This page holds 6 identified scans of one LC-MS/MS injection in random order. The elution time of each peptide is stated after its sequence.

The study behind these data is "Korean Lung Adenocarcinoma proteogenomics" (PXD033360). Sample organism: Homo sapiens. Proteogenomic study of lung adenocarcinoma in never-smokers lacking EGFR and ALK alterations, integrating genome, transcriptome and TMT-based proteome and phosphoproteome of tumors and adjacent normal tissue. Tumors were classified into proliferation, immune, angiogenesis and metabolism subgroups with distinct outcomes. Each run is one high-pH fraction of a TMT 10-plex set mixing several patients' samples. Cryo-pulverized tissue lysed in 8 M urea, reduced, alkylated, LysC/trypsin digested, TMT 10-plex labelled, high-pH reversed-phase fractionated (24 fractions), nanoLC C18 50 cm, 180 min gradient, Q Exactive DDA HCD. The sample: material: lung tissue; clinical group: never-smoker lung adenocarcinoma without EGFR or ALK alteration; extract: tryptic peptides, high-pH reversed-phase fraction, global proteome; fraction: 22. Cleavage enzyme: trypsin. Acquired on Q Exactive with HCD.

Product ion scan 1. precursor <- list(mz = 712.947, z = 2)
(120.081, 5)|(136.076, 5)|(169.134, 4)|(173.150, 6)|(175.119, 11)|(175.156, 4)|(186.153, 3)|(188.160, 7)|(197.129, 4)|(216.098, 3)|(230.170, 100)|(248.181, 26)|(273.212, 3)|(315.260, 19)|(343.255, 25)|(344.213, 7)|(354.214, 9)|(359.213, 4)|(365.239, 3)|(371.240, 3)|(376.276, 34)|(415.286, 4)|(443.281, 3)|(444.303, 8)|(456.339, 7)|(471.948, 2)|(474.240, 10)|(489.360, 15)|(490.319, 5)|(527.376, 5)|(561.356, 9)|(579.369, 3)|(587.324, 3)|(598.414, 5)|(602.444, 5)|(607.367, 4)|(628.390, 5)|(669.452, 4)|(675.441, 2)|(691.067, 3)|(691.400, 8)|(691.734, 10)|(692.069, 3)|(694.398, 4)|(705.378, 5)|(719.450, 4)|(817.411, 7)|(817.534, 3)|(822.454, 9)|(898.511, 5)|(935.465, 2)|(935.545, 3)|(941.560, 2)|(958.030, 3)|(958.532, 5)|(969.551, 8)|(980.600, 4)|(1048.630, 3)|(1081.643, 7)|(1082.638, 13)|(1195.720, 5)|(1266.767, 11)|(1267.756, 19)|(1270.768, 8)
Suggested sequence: [+229.1629]-LIAAAQSGLPVR
Est. probability: 0.90
Fragment matches:
(120.081, 5) <?>|(136.076, 5) <?>|(169.134, 4) <?>|(173.150, 6) <?>|(175.119, 11) <y1+>|(175.156, 4) <?>|(186.153, 3) <?>|(188.160, 7) <?>|(197.129, 4) <?>|(216.098, 3) <?>|(230.170, 100) <tag ion>|(248.181, 26) <?>|(273.212, 3) <?>|(315.260, 19) <a1+>|(343.255, 25) <b1+>|(344.213, 7) <?>|(354.214, 9) <y3-NH3+>|(359.213, 4) <?>|(365.239, 3) <?>|(371.240, 3) <y3+>|(376.276, 34) <?>|(415.286, 4) <?>|(443.281, 3) <?>|(444.303, 8) <?>|(456.339, 7) <b2+>|(471.948, 2) <?>|(474.240, 10) <?>|(489.360, 15) <?>|(490.319, 5) <?>|(527.376, 5) <b3+>|(561.356, 9) <?>|(579.369, 3) <?>|(587.324, 3) <?>|(598.414, 5) <b4+>|(602.444, 5) <?>|(607.367, 4) <?>|(628.390, 5) <?>|(669.452, 4) <b5+>|(675.441, 2) <?>|(691.067, 3) <?>|(691.400, 8) <?>|(691.734, 10) <?>|(692.069, 3) <?>|(694.398, 4) <?>|(705.378, 5) <?>|(719.450, 4) <?>|(817.411, 7) <?>|(817.534, 3) <?>|(822.454, 9) <?>|(898.511, 5) <y9+>|(935.465, 2) <?>|(935.545, 3) <?>|(941.560, 2) <b8+>|(958.030, 3) <?>|(958.532, 5) <?>|(969.551, 8) <y10+>|(980.600, 4) <?>|(1048.630, 3) <?>|(1081.643, 7) <?>|(1082.638, 13) <y11+>|(1195.720, 5) <?>|(1266.767, 11) <?>|(1267.756, 19) <?>|(1270.768, 8) <?>
RT: 146.1 min

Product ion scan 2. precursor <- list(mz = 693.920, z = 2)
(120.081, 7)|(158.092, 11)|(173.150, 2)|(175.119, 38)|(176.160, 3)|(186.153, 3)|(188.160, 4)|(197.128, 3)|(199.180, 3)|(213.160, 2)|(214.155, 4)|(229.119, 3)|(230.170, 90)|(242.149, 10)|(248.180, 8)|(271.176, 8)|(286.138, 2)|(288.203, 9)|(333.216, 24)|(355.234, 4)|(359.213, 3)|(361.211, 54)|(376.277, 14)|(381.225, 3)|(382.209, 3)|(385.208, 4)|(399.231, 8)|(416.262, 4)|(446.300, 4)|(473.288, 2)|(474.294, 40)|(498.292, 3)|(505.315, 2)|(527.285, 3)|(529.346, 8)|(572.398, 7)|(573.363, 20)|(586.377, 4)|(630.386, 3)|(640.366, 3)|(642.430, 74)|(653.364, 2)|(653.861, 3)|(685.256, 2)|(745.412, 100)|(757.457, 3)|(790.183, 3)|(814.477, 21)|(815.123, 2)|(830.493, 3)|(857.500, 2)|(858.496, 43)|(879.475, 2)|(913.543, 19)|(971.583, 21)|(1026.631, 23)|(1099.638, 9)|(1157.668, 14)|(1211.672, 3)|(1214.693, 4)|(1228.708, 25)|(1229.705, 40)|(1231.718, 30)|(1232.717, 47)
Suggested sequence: [+229.1629]-MLVGDIIQIR
Est. probability: 0.99
Fragment matches:
(120.081, 7) <?>|(158.092, 11) <y1-NH3+>|(173.150, 2) <?>|(175.119, 38) <y1+>|(176.160, 3) <?>|(186.153, 3) <?>|(188.160, 4) <?>|(197.128, 3) <?>|(199.180, 3) <?>|(213.160, 2) <int(LV)>|(214.155, 4) <int(IQ-CO)>|(229.119, 3) <int(DI)>|(230.170, 90) <tag ion>|(242.149, 10) <int(IQ)>|(248.180, 8) <?>|(271.176, 8) <y2-NH3+>|(286.138, 2) <int(GDI)>|(288.203, 9) <y2+>|(333.216, 24) <a1+>|(355.234, 4) <int(IIQ)>|(359.213, 3) <?>|(361.211, 54) <b1+>|(376.277, 14) <?>|(381.225, 3) <?>|(382.209, 3) <?>|(385.208, 4) <int(LVGD)>|(399.231, 8) <y3-NH3+>|(416.262, 4) <y3+>|(446.300, 4) <a2+>|(473.288, 2) <?>|(474.294, 40) <b2+>|(498.292, 3) <?>|(505.315, 2) <?>|(527.285, 3) <?>|(529.346, 8) <y4+>|(572.398, 7) <?>|(573.363, 20) <b3+>|(586.377, 4) <?>|(630.386, 3) <b4+>|(640.366, 3) <?>|(642.430, 74) <y5+>|(653.364, 2) <?>|(653.861, 3) <?>|(685.256, 2) <?>|(745.412, 100) <b5+>|(757.457, 3) <y6+>|(790.183, 3) <?>|(814.477, 21) <y7+>|(815.123, 2) <?>|(830.493, 3) <?>|(857.500, 2) <?>|(858.496, 43) <b6+>|(879.475, 2) <?>|(913.543, 19) <y8+>|(971.583, 21) <b7+>|(1026.631, 23) <y9+>|(1099.638, 9) <b8+>|(1157.668, 14) <?>|(1211.672, 3) <?>|(1214.693, 4) <?>|(1228.708, 25) <?>|(1229.705, 40) <?>|(1231.718, 30) <?>|(1232.717, 47) <?>
RT: 166.8 min

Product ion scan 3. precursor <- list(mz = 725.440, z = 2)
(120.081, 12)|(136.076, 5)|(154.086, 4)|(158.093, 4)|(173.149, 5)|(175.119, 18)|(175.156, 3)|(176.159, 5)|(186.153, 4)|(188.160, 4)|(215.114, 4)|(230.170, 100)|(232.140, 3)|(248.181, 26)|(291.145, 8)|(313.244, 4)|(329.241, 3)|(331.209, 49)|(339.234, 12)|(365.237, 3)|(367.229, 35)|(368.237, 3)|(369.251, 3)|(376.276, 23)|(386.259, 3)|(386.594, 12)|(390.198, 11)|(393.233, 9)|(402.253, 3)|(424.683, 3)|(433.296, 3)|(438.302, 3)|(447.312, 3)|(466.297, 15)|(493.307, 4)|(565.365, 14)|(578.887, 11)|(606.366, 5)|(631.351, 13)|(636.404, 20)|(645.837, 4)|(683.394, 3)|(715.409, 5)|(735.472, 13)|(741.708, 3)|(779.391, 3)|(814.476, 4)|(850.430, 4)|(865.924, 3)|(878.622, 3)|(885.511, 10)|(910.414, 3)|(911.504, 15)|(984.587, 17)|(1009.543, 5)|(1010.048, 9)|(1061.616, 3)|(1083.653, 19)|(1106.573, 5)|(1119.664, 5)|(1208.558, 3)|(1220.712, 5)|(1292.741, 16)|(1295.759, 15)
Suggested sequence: [+229.1629]-HVVAVVLGDVGR
Est. probability: 0.99
Fragment matches:
(120.081, 12) <?>|(136.076, 5) <?>|(154.086, 4) <?>|(158.093, 4) <y1-NH3+>|(173.149, 5) <?>|(175.119, 18) <y1+>|(175.156, 3) <?>|(176.159, 5) <?>|(186.153, 4) <?>|(188.160, 4) <?>|(215.114, 4) <y2-NH3+>|(230.170, 100) <tag ion>|(232.140, 3) <y2+>|(248.181, 26) <?>|(291.145, 8) <?>|(313.244, 4) <?>|(329.241, 3) <?>|(331.209, 49) <y3+>|(339.234, 12) <a1+>|(365.237, 3) <?>|(367.229, 35) <b1+>|(368.237, 3) <?>|(369.251, 3) <int(VVAV)>|(376.276, 23) <?>|(386.259, 3) <?>|(386.594, 12) <?>|(390.198, 11) <?>|(393.233, 9) <?>|(402.253, 3) <?>|(424.683, 3) <?>|(433.296, 3) <?>|(438.302, 3) <a2+>|(447.312, 3) <?>|(466.297, 15) <b2+>|(493.307, 4) <?>|(565.365, 14) <b3+>|(578.887, 11) <?>|(606.366, 5) <?>|(631.351, 13) <?>|(636.404, 20) <b4+>|(645.837, 4) <?>|(683.394, 3) <?>|(715.409, 5) <y7+>|(735.472, 13) <b5+>|(741.708, 3) <?>|(779.391, 3) <?>|(814.476, 4) <y8+>|(850.430, 4) <?>|(865.924, 3) <?>|(878.622, 3) <?>|(885.511, 10) <y9+>|(910.414, 3) <?>|(911.504, 15) <?>|(984.587, 17) <y10+>|(1009.543, 5) <?>|(1010.048, 9) <?>|(1061.616, 3) <?>|(1083.653, 19) <y11+>|(1106.573, 5) <?>|(1119.664, 5) <b9+>|(1208.558, 3) <?>|(1220.712, 5) <?>|(1292.741, 16) <?>|(1295.759, 15) <?>
RT: 136.3 min

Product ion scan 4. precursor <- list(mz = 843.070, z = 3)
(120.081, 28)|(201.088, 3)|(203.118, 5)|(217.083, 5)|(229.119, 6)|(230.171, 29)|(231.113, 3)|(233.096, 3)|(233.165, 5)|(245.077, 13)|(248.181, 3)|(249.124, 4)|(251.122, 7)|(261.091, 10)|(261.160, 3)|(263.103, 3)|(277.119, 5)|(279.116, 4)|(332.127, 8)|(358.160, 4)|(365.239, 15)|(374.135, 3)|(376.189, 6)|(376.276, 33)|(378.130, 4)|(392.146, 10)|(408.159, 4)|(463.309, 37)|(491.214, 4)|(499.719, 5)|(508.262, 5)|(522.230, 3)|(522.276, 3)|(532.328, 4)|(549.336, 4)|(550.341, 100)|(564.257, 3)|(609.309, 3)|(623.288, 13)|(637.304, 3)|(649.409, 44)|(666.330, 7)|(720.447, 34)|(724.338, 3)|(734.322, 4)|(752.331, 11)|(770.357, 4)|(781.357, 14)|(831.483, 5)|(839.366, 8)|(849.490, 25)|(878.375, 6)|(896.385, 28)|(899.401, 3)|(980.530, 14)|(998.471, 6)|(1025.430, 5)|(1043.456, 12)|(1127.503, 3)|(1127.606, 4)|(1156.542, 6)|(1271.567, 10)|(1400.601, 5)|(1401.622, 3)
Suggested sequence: [+229.1629]-GSEYDDFLDEFMEAVSSK[+229.1629]
Est. probability: 0.99
Fragment matches:
(120.081, 28) <immonium F>|(201.088, 3) <int(EA)>|(203.118, 5) <?>|(217.083, 5) <int(SE)>|(229.119, 6) <int(LD)>|(230.171, 29) <tag ion>|(231.113, 3) <?>|(233.096, 3) <int(ME-CO)>|(233.165, 5) <int(FL-CO)>|(245.077, 13) <int(DE)>|(248.181, 3) <?>|(249.124, 4) <int(EF-CO)>|(251.122, 7) <int(FM-CO)>|(261.091, 10) <int(ME)>|(261.160, 3) <int(FL)>|(263.103, 3) <int(DF)>|(277.119, 5) <int(EF)>|(279.116, 4) <int(FM)>|(332.127, 8) <int(MEA)>|(358.160, 4) <int(LDE)>|(365.239, 15) <?>|(374.135, 3) <int(DEF-H2O)>|(376.189, 6) <int(DFL)>|(376.276, 33) <y1+>|(378.130, 4) <int(DDF)>|(392.146, 10) <int(DEF)>|(408.159, 4) <int(EFM)>|(463.309, 37) <y2+>|(491.214, 4) <int(DDFL)>|(499.719, 5) <?>|(508.262, 5) <?>|(522.230, 3) <?>|(522.276, 3) <?>|(532.328, 4) <y3-H2O+>|(549.336, 4) <?>|(550.341, 100) <y3+>|(564.257, 3) <?>|(609.309, 3) <?>|(623.288, 13) <?>|(637.304, 3) <?>|(649.409, 44) <y4+>|(666.330, 7) <b4+>|(720.447, 34) <y5+>|(724.338, 3) <?>|(734.322, 4) <?>|(752.331, 11) <?>|(770.357, 4) <?>|(781.357, 14) <b5+>|(831.483, 5) <y6-H2O+>|(839.366, 8) <?>|(849.490, 25) <y6+>|(878.375, 6) <b6-H2O+>|(896.385, 28) <b6+>|(899.401, 3) <?>|(980.530, 14) <y7+>|(998.471, 6) <?>|(1025.430, 5) <?>|(1043.456, 12) <b7+>|(1127.503, 3) <?>|(1127.606, 4) <y8+>|(1156.542, 6) <b8+>|(1271.567, 10) <b9+>|(1400.601, 5) <b10+>|(1401.622, 3) <?>
RT: 179.9 min

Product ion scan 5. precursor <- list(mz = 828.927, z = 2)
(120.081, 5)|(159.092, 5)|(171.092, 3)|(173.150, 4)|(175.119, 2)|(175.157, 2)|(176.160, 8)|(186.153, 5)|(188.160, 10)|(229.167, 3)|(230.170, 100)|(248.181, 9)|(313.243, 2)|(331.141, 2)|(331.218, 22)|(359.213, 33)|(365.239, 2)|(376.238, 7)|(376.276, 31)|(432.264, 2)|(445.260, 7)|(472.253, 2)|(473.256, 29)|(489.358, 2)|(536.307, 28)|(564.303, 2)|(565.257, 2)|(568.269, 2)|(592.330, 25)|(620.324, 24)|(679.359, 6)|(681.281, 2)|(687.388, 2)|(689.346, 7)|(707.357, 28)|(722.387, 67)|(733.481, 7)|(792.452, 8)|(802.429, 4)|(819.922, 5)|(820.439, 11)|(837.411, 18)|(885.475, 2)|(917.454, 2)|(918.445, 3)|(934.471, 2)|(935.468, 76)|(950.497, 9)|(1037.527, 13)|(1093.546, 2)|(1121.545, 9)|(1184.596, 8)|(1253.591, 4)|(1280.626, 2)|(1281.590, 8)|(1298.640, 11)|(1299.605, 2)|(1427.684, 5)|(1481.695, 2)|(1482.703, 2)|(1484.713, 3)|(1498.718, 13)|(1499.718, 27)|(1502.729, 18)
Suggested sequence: [+229.1629]-ENFSLDWC[+57.0215]K[+229.1629]
Est. probability: 0.99
Fragment matches:
(120.081, 5) <immonium F>|(159.092, 5) <immonium W>|(171.092, 3) <?>|(173.150, 4) <?>|(175.119, 2) <?>|(175.157, 2) <?>|(176.160, 8) <?>|(186.153, 5) <?>|(188.160, 10) <?>|(229.167, 3) <?>|(230.170, 100) <tag ion>|(248.181, 9) <?>|(313.243, 2) <?>|(331.141, 2) <?>|(331.218, 22) <a1+>|(359.213, 33) <b1+>|(365.239, 2) <?>|(376.238, 7) <?>|(376.276, 31) <y1+>|(432.264, 2) <?>|(445.260, 7) <a2+>|(472.253, 2) <?>|(473.256, 29) <b2+>|(489.358, 2) <?>|(536.307, 28) <y2+>|(564.303, 2) <?>|(565.257, 2) <?>|(568.269, 2) <?>|(592.330, 25) <a3+>|(620.324, 24) <b3+>|(679.359, 6) <a4+>|(681.281, 2) <?>|(687.388, 2) <?>|(689.346, 7) <b4-H2O+>|(707.357, 28) <b4+>|(722.387, 67) <y3+>|(733.481, 7) <?>|(792.452, 8) <?>|(802.429, 4) <b5-H2O+>|(819.922, 5) <precursor-H2O++>|(820.439, 11) <b5+>|(837.411, 18) <y4+>|(885.475, 2) <?>|(917.454, 2) <b6-H2O+>|(918.445, 3) <b6-NH3+>|(934.471, 2) <?>|(935.468, 76) <b6+>|(950.497, 9) <y5+>|(1037.527, 13) <y6+>|(1093.546, 2) <a7+>|(1121.545, 9) <b7+>|(1184.596, 8) <y7+>|(1253.591, 4) <?>|(1280.626, 2) <y8-H2O+>|(1281.590, 8) <?>|(1298.640, 11) <y8+>|(1299.605, 2) <?>|(1427.684, 5) <?>|(1481.695, 2) <?>|(1482.703, 2) <?>|(1484.713, 3) <?>|(1498.718, 13) <?>|(1499.718, 27) <?>|(1502.729, 18) <?>
RT: 156.8 min

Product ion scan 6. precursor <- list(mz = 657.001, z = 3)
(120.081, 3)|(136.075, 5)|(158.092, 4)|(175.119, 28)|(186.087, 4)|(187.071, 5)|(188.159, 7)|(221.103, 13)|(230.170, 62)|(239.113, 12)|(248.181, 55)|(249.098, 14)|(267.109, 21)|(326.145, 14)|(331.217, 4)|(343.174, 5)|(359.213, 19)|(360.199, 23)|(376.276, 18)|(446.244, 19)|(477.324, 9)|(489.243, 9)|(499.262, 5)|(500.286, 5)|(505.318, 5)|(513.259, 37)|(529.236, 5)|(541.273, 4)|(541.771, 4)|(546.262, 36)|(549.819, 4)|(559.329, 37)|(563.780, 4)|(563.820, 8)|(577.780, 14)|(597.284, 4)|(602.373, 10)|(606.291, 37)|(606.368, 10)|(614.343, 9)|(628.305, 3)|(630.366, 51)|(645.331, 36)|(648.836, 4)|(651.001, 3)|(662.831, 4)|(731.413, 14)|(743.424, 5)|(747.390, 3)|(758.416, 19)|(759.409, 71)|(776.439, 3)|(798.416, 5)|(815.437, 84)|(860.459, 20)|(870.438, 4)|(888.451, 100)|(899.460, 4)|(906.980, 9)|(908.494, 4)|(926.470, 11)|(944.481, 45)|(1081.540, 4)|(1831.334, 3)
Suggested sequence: [+229.1629]-ESLAEEHEGLVGEGQR
Est. probability: 0.99
Fragment matches:
(120.081, 3) <?>|(136.075, 5) <?>|(158.092, 4) <y1-NH3+>|(175.119, 28) <y1+>|(186.087, 4) <int(GQ)>|(187.071, 5) <int(EG)>|(188.159, 7) <?>|(221.103, 13) <?>|(230.170, 62) <tag ion>|(239.113, 12) <int(EH-CO)>|(248.181, 55) <?>|(249.098, 14) <int(EH-H2O)>|(267.109, 21) <int(EH)>|(326.145, 14) <?>|(331.217, 4) <a1+>|(343.174, 5) <y3-NH3+>|(359.213, 19) <b1+>|(360.199, 23) <y3+>|(376.276, 18) <?>|(446.244, 19) <b2+>|(477.324, 9) <?>|(489.243, 9) <y4+>|(499.262, 5) <?>|(500.286, 5) <?>|(505.318, 5) <?>|(513.259, 37) <b7++>|(529.236, 5) <y5-NH3+>|(541.273, 4) <y10++>|(541.771, 4) <y10++ iso1>|(546.262, 36) <y5+>|(549.819, 4) <?>|(559.329, 37) <b3+>|(563.780, 4) <?>|(563.820, 8) <?>|(577.780, 14) <b8++>|(597.284, 4) <b9-H2O++>|(602.373, 10) <a4+>|(606.291, 37) <b9++>|(606.368, 10) <?>|(614.343, 9) <?>|(628.305, 3) <y6-NH3+>|(630.366, 51) <b4+>|(645.331, 36) <y6+>|(648.836, 4) <?>|(651.001, 3) <precursor-H2O+++>|(662.831, 4) <b10++>|(731.413, 14) <a5+>|(743.424, 5) <?>|(747.390, 3) <?>|(758.416, 19) <y7+>|(759.409, 71) <b5+>|(776.439, 3) <?>|(798.416, 5) <y8-NH3+>|(815.437, 84) <y8+>|(860.459, 20) <a6+>|(870.438, 4) <b6-H2O+>|(888.451, 100) <b6+>|(899.460, 4) <?>|(906.980, 9) <?>|(908.494, 4) <?>|(926.470, 11) <y9-H2O+>|(944.481, 45) <y9+>|(1081.540, 4) <y10+>|(1831.334, 3) <?>
RT: 105.7 min